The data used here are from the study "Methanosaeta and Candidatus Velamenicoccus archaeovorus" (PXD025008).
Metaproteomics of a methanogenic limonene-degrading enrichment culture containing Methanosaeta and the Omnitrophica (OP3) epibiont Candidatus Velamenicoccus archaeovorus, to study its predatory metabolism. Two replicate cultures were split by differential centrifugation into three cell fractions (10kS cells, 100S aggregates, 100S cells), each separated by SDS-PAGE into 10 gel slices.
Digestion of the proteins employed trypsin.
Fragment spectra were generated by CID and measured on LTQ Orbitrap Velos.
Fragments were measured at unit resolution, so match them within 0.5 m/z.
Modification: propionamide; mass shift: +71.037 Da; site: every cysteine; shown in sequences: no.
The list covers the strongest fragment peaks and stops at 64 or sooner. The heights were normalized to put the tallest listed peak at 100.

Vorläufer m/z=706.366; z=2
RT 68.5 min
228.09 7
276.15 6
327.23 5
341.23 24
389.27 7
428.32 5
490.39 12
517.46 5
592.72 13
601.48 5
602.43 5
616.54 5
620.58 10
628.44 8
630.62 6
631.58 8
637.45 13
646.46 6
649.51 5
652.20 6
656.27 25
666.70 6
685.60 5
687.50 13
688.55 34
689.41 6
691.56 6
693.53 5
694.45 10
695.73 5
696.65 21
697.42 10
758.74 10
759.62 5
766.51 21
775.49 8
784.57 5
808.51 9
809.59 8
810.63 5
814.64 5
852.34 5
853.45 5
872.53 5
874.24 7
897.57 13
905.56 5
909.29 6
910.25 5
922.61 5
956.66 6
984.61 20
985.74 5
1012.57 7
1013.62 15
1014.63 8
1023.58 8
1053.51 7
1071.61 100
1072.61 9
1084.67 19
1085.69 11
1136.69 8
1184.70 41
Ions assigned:
y2+	276.15
y3+	389.27
y4+	490.39
y5+	637.45
y6+	766.51
y7+	897.57
y8+	984.61
y9+	1071.61
y10+	1184.70
y11++	649.51
b2+	228.09
b3+	341.23
b4+	428.32
b6+	646.46
b7+	775.49
b8+	922.61
b9+	1023.58
b10+	1136.69
y9-H2O+	1053.51
b6-H2O+	628.44
b8-NH3+	905.56
y8+ 13C	985.74
y9+ 13C	1072.61
Best match: NLISSMEFTLTR, very high
Elemental formula: C61H102N16O20S | Bonds covered: 10 of 11 | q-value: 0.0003 | Measured neutral mass: 1410.717 Da